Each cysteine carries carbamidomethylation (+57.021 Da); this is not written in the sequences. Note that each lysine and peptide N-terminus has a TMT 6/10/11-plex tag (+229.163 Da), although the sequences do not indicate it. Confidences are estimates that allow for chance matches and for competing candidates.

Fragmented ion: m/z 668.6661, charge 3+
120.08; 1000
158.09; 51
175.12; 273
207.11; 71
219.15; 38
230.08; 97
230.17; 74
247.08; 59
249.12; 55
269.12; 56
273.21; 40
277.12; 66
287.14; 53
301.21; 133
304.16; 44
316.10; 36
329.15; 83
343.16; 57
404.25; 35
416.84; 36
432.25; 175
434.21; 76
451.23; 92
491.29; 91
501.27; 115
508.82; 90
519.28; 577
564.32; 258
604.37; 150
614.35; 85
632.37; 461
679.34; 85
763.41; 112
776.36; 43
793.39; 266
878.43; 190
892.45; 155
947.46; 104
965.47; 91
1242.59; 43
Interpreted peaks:
ion	m/z
y1 +R	175.12
y2 +E	304.16
y3 +F	451.23
y4 +I	564.32
y5 +D	679.34
y6 +N	793.39
y7 +V	892.45
b1 +A	301.21
b2 +M	432.25
b3 +S	519.28
b4 +I	632.37
b5 +M	763.41
b6 +N[Deamidated]	878.43
b7 +S	965.47
y1-NH3	158.09
y2-NH3	287.14
y3-NH3	434.21
y6-NH3	776.36
b3-H2O	501.27
b4-H2O	614.35
b7-H2O	947.46
a1	273.21
a2	404.25
a3	491.29
a4	604.37
internal ND	230.08
internal MN[Deamidated]	247.08
internal FE-CO	249.12
internal FE	277.12
internal VND	329.15
internal NDI	343.16
imm F	120.08
tag ion	230.17
Putative peptide: AMSIMN[Deamidated]SFVNDIFER
Certainty: very high
Mods: deamidation on N6
Formula: C85[13C]4H139N20[15N]O27S2
Calculated monoisotopic mass: 2002.9695 Da
Precursor error: +3.5 ppm
Share of listed intensity explained: 93%
Backbone bonds with an ion: 14 of 14
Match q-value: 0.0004
Source protein: Histone H2B (His2B, P02283)
Protein positions: 56-70
Stretches of unproven order: none

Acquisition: The sample analysed here came from Drosophila melanogaster. Sample details: extract: iPOND streptavidin pull-down of EdU-labelled nascent chromatin; multiplexed conditions: EdU pulse and thymidine chase replicates. The sample was digested using trypsin. Fragmentation by HCD.